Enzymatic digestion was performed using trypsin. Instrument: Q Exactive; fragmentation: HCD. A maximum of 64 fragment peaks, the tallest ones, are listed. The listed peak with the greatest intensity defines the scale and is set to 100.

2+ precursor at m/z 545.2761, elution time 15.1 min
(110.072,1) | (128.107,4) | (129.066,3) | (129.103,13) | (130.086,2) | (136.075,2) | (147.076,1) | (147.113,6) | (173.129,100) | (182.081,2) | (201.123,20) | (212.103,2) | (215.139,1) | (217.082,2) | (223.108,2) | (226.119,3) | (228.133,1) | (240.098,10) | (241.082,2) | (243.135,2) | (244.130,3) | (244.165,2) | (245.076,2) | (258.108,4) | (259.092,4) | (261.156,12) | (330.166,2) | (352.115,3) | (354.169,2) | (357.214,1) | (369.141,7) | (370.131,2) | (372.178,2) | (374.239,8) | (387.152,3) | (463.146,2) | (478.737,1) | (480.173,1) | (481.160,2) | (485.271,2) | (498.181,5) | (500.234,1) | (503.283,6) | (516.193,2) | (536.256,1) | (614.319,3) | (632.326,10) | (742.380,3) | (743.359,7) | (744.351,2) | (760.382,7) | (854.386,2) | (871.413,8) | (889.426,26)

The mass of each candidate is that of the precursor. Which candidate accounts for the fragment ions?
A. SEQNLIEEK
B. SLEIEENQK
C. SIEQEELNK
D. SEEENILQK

It is C, SIEQEELNK. b and y ions matched to peaks: 2 for A, 5 for B, 9 for C and 2 for D.

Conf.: 0.99
Annotated peaks: 147.113 (y1), 261.156 (y2), 374.239 (y3), 503.283 (y4), 632.326 (y5), 760.382 (y6), 889.426 (y7), 201.123 (b2), 330.166 (b3), 129.103 (y1-H2O), 130.086 (y1-NH3), 244.130 (y2-NH3), 357.214 (y3-NH3), 485.271 (y4-H2O), 614.319 (y5-H2O), 742.380 (y6-H2O), 743.359 (y6-NH3), 372.178 (y6-NH3++), 871.413 (y7-H2O), 173.129 (a2), 215.139 (internal IE-CO), 228.133 (internal LN), 240.098 (internal EQ-H2O), 241.082 (internal EE-H2O), 243.135 (internal IE), 258.108 (internal EQ), 259.092 (internal EE), 369.141 (internal EQE-H2O), 387.152 (internal EQE), 500.234 (internal IEQE), 516.193 (internal EQEE)